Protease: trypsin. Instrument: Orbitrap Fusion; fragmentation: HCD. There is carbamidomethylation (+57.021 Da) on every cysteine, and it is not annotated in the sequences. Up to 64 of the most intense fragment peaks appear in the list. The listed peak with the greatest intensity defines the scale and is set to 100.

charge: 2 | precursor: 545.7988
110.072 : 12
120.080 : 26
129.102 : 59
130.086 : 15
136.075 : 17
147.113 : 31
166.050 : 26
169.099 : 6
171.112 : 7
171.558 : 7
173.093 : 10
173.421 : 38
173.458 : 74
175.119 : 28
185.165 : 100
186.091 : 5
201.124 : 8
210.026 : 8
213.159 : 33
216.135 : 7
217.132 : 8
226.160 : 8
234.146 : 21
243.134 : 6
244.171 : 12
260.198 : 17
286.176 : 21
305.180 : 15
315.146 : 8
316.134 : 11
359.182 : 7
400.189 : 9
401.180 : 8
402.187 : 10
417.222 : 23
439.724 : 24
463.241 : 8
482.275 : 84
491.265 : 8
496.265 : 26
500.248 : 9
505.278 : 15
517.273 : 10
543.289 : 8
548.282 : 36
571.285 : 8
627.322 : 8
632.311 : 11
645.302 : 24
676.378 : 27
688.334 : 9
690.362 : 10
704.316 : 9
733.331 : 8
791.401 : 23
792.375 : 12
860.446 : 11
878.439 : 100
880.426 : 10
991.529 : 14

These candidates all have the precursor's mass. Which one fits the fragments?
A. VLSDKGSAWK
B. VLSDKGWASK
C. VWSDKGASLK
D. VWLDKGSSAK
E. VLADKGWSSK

B: VLSDKGWASK. Looking at matched b and y ions, we get 10 for A, 12 for B, 4 for C, 4 for D and 7 for E.

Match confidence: 0.99
Fragment annotation: 185.17 -> a2; 878.44 -> y8; 129.10 -> y1-H2O; 548.28 -> y5; 213.16 -> b2; 147.11 -> y1; 676.38 -> y6; 496.27 -> y9²⁺; 439.72 -> y8²⁺; 791.40 -> y7; 234.15 -> y2; 305.18 -> y3; 130.09 -> y1-NH3; 991.53 -> y9; 491.27 -> y4; 315.15 -> internal GWA; 216.14 -> y2-H2O